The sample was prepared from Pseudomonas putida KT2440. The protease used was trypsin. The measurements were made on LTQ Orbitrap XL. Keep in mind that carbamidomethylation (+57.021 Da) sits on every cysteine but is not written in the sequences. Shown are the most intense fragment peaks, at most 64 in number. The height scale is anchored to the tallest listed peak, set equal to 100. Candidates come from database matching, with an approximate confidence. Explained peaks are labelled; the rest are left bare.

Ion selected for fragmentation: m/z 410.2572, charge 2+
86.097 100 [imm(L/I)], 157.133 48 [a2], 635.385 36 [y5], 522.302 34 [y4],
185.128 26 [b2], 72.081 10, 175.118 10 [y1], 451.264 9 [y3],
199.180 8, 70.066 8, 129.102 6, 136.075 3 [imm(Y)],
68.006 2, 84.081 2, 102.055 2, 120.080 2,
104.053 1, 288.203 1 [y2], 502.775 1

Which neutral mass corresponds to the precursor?
The value is 818.500 Da, the product of (m/z − 1.00728) and 2.

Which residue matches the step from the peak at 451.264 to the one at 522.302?
Observed 71.038, residue mass 71.037, matched to alanine (A).

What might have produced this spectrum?
ALIAYLR
Estimated probability: 0.98

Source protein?
Branched chain amino acid transporter-ATP binding subunit (livG, Q88NR7), residues 194 to 200.